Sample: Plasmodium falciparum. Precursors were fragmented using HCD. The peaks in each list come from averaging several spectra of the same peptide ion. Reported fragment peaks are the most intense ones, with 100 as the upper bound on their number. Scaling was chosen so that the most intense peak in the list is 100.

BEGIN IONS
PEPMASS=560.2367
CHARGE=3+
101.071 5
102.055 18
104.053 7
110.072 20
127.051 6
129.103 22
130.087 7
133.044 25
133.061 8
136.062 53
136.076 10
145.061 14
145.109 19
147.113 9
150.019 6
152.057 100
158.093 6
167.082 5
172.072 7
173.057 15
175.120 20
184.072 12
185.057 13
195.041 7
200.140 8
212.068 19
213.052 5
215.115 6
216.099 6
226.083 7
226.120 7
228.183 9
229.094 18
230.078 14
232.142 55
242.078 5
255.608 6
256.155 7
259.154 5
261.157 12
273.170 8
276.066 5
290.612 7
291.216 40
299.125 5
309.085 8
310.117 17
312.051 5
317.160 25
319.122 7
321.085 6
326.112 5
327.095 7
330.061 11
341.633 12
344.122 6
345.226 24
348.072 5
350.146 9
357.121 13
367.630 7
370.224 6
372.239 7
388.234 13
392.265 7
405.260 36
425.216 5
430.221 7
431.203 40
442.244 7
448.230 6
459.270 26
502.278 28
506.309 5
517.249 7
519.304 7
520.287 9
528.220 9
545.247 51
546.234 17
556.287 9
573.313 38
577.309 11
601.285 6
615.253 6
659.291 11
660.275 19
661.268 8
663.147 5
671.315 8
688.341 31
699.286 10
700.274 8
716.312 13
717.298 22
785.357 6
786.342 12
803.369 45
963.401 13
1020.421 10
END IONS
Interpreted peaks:
175.120  y1
232.142  y2
345.226  y3
459.270  y4
573.313  y5
688.341  y6
803.369  y7
963.401  y8
1020.421  y9
317.160  b2
431.203  b3
545.247  b4
659.291  b5
716.312  b6
158.093  y1-NH3
215.115  y2-NH3
442.244  y4-NH3
556.287  y5-NH3
671.315  y6-NH3
785.357  y7-H2O
786.342  y7-NH3
528.220  b4-NH3
699.286  b6-NH3
517.249  a4
344.122  internal-DNN
133.044  imm C(cam)
145.109  tag ion
Potential peptides:
1. (+144.10)-GDNNNGC(+57.02)DDNNIGR - 99%
Share of listed intensity explained: 38%
Backbone bonds with an ion: 12 of 13